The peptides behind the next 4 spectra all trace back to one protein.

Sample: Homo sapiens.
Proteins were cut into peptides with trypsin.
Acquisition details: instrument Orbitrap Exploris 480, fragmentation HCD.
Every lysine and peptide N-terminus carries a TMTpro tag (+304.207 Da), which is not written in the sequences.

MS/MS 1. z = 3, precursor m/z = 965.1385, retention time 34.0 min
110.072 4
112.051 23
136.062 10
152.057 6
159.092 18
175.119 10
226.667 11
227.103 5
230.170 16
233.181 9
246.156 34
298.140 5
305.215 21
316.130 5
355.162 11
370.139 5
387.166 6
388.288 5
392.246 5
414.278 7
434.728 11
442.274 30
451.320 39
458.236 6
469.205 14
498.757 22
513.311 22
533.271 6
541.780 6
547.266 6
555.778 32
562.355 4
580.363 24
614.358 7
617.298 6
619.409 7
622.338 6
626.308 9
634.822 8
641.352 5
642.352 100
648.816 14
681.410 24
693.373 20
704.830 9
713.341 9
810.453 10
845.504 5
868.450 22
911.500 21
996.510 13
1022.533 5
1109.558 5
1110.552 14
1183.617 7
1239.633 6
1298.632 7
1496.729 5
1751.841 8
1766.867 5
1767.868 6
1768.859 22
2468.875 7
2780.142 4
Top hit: HAEPEQNWEAVDGSQTETEK (prob. 0.99)
Labelled peaks:
* 451.32 = y1
* 580.36 = y2
* 681.41 = y3
* 810.45 = y4
* 911.50 = y5
* 1183.62 = y8
* 1298.63 = y9
* 442.27 = b1
* 513.31 = b2
* 642.35 = b3
* 868.45 = b5
* 434.73 = b5++
* 996.51 = b6
* 498.76 = b6++
* 1110.55 = b7
* 555.78 = b7++
* 648.82 = b8++
* 713.34 = b9++
* 562.36 = y2-H2O
* 1022.53 = y6-NH3
* 1109.56 = y7-NH3
* 547.27 = b7-NH3++
* 704.83 = b9-NH3++
* 414.28 = a1
* 614.36 = a3
* 227.10 = internal-EP
* 298.14 = internal-AEP
* 316.13 = internal-WE
* 355.16 = internal-PEQ
* 387.17 = internal-WEA
* 469.21 = internal-PEQN
* 110.07 = imm H
* 159.09 = imm W
* 305.22 = whole tag

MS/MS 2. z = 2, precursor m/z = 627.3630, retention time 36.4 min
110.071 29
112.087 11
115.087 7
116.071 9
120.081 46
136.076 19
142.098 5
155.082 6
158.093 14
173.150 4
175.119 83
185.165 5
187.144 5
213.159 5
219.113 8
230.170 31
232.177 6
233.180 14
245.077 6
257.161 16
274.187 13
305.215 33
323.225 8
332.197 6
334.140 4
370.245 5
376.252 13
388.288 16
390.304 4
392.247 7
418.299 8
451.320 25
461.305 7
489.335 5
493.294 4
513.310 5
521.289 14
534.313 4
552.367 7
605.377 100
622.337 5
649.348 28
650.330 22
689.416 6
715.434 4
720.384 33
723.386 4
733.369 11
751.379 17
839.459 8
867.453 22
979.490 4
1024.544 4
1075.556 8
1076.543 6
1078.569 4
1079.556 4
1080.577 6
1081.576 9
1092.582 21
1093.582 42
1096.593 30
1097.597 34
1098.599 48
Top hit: GTADAFIVR (prob. 0.99)
Labelled peaks:
* 175.12 = y1
* 274.19 = y2
* 605.38 = y5
* 649.35 = b4
* 720.38 = b5
* 867.45 = b6
* 158.09 = y1-NH3
* 257.16 = y2-NH3
* 370.25 = y3-NH3
* 839.46 = a6
* 332.20 = internal-AFI
* 334.14 = internal-DAF
* 112.09 = imm R-NH3
* 120.08 = imm F
* 305.22 = whole tag

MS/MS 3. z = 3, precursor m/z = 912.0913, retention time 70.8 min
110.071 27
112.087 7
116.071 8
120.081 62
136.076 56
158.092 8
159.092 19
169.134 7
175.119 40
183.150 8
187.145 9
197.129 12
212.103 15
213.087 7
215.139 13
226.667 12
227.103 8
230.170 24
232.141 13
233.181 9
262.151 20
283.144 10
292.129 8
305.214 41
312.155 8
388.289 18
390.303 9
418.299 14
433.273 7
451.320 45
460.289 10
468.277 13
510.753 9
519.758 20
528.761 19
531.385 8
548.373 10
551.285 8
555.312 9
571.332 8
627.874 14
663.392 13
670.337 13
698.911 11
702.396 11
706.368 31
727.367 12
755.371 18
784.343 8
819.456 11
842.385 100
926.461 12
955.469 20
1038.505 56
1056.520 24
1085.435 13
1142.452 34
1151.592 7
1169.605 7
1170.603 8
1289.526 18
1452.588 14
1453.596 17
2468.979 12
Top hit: YSDGDLTLIYFGGDECSSGFQR (prob. 0.99)
Labelled peaks:
* 175.12 = y1
* 784.34 = y7
* 1085.44 = y10
* 1142.45 = y11
* 1289.53 = y12
* 1452.59 = y13
* 468.28 = b1
* 555.31 = b2
* 670.34 = b3
* 727.37 = b4
* 842.39 = b5
* 955.47 = b6
* 1056.52 = b7
* 1169.61 = b8
* 158.09 = y1-NH3
* 1038.51 = b7-H2O
* 1151.59 = b8-H2O
* 187.15 = internal-LT-CO
* 197.13 = internal-LT-H2O
* 215.14 = internal-LT
* 292.13 = internal-SGF
* 112.09 = imm R-NH3
* 120.08 = imm F
* 136.08 = imm Y
* 305.21 = whole tag
* 1170.60 = b8 isotope
* 1453.60 = y13 isotope

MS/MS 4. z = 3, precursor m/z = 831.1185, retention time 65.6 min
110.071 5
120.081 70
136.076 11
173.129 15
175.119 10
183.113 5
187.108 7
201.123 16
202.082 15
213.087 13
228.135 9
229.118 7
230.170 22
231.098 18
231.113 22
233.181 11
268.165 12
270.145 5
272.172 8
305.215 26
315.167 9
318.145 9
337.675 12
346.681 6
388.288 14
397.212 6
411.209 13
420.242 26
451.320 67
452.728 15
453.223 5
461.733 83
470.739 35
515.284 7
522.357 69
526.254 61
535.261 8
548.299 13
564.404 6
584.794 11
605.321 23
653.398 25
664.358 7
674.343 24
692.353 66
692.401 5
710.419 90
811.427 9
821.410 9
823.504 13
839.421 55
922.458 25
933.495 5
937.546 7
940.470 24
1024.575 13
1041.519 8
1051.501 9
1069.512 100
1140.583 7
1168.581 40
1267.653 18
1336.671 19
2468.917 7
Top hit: DQGSFTEVVSISNLGMAK (prob. 0.99)
Labelled peaks:
* 451.32 = y1
* 522.36 = y2
* 653.40 = y3
* 710.42 = y4
* 823.50 = y5
* 937.55 = y6
* 1024.58 = y7
* 420.24 = b1
* 548.30 = b2
* 605.32 = b3
* 692.35 = b4
* 839.42 = b5
* 940.47 = b6
* 1069.51 = b7
* 1168.58 = b8
* 1267.65 = b9
* 674.34 = b4-H2O
* 821.41 = b5-H2O
* 922.46 = b6-H2O
* 1051.50 = b7-H2O
* 1336.67 = b10-H2O
* 664.36 = a4
* 811.43 = a5
* 1041.52 = a7
* 1140.58 = a8
* 173.13 = internal-SI-CO
* 183.11 = internal-SI-H2O
* 187.11 = internal-VS
* 201.12 = internal-SI
* 202.08 = internal-SN
* 213.09 = internal-TE-H2O
* 228.14 = internal-NL
* 229.12 = internal-EV
* 231.10 = internal-TE
* 315.17 = internal-ISN
* 120.08 = imm F
* 305.22 = whole tag

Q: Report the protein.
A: Cation-independent mannose-6-phosphate receptor (IGF2R, P11717).